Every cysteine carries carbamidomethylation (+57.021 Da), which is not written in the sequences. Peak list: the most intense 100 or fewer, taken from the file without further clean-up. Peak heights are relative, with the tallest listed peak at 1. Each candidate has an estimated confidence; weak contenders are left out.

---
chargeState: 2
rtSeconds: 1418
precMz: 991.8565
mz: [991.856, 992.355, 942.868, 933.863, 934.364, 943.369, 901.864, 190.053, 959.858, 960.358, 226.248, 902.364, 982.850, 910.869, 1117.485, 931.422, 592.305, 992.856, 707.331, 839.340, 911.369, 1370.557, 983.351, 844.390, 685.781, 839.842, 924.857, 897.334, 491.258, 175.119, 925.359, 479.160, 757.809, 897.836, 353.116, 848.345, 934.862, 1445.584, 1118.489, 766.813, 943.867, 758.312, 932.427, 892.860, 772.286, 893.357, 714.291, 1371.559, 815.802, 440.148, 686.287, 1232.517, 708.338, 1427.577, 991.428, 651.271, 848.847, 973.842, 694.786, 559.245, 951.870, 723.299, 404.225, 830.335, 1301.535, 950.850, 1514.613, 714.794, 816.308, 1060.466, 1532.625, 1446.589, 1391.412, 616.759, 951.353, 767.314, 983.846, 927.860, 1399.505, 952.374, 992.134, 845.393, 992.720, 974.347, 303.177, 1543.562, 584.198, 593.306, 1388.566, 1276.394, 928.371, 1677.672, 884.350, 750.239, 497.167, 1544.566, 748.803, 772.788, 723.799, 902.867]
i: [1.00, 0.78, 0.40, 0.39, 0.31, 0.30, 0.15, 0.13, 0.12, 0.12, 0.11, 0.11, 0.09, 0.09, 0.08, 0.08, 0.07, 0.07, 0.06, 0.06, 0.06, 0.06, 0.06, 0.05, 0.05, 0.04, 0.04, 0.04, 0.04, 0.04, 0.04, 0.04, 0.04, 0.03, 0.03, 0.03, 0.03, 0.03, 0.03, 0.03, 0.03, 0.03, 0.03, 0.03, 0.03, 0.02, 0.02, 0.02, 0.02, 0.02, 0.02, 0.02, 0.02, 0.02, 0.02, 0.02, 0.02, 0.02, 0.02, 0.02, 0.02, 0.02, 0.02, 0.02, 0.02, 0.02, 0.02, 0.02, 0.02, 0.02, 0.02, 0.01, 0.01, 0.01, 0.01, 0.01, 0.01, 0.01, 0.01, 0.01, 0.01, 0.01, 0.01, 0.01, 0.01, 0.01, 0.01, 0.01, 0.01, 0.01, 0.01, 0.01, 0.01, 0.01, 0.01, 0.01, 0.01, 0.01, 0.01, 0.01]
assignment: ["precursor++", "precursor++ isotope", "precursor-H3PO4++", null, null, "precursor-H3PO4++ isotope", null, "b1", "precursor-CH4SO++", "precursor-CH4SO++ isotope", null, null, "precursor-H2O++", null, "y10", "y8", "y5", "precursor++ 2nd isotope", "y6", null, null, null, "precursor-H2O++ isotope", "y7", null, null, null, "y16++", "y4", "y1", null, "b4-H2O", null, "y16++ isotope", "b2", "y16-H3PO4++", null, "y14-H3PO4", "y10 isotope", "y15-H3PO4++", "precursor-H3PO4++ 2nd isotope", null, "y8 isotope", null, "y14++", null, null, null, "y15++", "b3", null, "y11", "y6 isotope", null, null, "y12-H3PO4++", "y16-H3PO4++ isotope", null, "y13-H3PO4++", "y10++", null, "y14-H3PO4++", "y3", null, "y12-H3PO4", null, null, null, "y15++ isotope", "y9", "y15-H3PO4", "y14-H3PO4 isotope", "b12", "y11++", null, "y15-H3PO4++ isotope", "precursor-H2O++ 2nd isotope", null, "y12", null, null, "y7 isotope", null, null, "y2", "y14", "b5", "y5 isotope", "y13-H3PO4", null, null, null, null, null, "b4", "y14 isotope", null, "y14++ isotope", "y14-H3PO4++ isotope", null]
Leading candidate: [Acetyl]-M[Oxidation]YSGSS[Phospho]DGESHDTSTQR
Conf.: 0.99
Modified residues: acetylation on the N-terminus, oxidation on M1 and phosphorylation on S6
Elemental formula: C73H112N23O38PS
Calculated monoisotopic mass: 1981.6997 Da
Precursor mass error: -0.6 ppm
Intensity explained: 68%
Bond coverage: 16 of 16
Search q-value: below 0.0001
Neutral mass: 1981.698 Da
Order not shown by the fragments: none

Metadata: The sample analysed here came from Arabidopsis thaliana. Experimental condition: strain: Col-0; genotype: wild type; material: shoot; treatment: abscisic acid (ABA); dose: 50 µM; time: 90 min; extract: phosphopeptide enrichment (HAMMOC). The digesting enzyme was trypsin. Mass spectrometer Q Exactive, fragmentation HCD.